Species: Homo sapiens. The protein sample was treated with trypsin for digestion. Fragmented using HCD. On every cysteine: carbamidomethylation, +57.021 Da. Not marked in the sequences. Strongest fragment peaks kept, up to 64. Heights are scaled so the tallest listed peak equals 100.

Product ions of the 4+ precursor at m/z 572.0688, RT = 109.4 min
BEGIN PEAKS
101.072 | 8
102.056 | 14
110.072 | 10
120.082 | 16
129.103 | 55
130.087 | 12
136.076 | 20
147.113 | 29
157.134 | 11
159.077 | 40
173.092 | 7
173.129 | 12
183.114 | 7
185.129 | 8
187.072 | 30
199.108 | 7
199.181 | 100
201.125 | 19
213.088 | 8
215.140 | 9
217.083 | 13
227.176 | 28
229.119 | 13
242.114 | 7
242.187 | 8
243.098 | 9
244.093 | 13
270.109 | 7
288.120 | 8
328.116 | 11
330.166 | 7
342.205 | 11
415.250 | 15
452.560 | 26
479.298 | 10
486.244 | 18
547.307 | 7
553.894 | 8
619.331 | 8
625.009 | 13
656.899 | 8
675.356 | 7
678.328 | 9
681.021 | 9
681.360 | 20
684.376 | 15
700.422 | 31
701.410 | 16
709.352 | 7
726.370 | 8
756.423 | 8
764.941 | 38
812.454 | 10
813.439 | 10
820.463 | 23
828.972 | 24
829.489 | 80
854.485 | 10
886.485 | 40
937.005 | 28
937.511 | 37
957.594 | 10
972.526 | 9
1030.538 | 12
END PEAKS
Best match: ILDATDQESLELKPTSRAGIK
Assignment confidence: 0.99
Mods: none | Explained intensity: 73% | Cleavages seen: 11 of 20 | From protein: Dyslexia-associated protein KIAA0319-like protein (KIAA0319L, Q8IZA0) | Residues: 970-990 | Protein's organism: Homo sapiens | Observed mass: 2284.246 Da
Fragment assignments: y1 +K = 147.113 | y8 = 829.489 | y8++ = 415.250 | y9 +K = 957.594 | y9++ = 479.298 | y12++ +LEL = 656.899 | y13++ +S = 700.422 | y14++ +E = 764.941 | y15++ +Q = 828.972 | y16++ +D = 886.485 | y17++ +T = 937.005 | y17+++ = 625.009 | y18++ +A = 972.526 | b2 +IL = 227.176 | b3 +D = 342.205 | y1-H2O = 129.103 | y1-NH3 = 130.087 | y2-H2O = 242.187 | y14-NH3++ = 756.423 | y15-NH3++ = 820.463 | a2 = 199.181 | internal-DA-CO = 159.077 | internal-AT = 173.092 | internal-SL-CO = 173.129 | internal-SL-H2O = 183.114 | internal-DA = 187.072 | internal-PT = 199.108 | internal-SL = 201.125 | internal-TD = 217.083 | internal-LD = 229.119 | internal-DQ = 244.093 | internal-DAT-H2O = 270.109 | internal-DAT = 288.120 | internal-ESL = 330.166 | Q immonium = 101.072 | E immonium = 102.056 | y17++ M+1 = 937.511